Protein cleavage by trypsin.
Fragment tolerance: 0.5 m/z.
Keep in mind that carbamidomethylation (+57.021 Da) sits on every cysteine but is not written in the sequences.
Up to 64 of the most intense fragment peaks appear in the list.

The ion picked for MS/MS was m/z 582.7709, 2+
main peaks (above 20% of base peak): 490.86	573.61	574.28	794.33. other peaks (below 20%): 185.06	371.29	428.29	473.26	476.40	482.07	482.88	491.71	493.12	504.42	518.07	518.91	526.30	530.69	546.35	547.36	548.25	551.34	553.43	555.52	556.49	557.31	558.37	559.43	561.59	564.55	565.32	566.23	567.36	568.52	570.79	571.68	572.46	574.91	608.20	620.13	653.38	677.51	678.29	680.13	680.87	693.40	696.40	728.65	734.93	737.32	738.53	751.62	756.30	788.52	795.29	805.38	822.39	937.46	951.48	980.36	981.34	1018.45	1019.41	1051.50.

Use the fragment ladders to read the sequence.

With a charge of 2+, the precursor at m/z 582.7709 amounts to 1163.527 Da as a neutral molecule.

The y series is read from the C-terminus and starts from water plus a proton (19.018):
y? 608.20: +589.18 = a stretch that the mass alone does not identify
y? 737.32: +129.12 = E
y? 794.33: +57.01 = G
y? 980.36: +186.03 = W
y? 1051.50: +71.14 = A
From the last y ion to the whole peptide (MH+): 113.03 = L/I

In the b series, reading runs from the N-terminus and begins at a proton (1.007):
b2 185.06: +184.05 = a gap that fits A + L/I, or P + S (order open)
b3 371.29: +186.23 = W
b4 428.29: +57.00 = G
b5 557.31: +129.02 = E
b? 1018.45: +461.14 = a stretch that the mass alone does not identify
Remaining mass between the last b ion and MH+ - H2O: 128.07 = K/Q

What the steps support is LAWGE(461.14 Da)(K/Q); they leave the rest open. L stands for leucine or isoleucine, which have the same mass.

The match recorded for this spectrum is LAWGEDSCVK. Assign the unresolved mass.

- DSC(cam)V: calculated 461.158, observed 461.14
Total: 1163.528 Da calculated, 1163.527 Da from the precursor.

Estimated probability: 99%
Peak identities: 185.06 b2, 371.29 b3, 428.29 b4, 490.86 y8 2+, 557.31 b5, 573.61 parent-H2O 2+, 608.20 y5, 737.32 y6, 794.33 y7, 795.29 y7 M+1, 980.36 y8, 981.34 y8 M+1, 1018.45 b9, 1019.41 b9 M+1, 1051.50 y9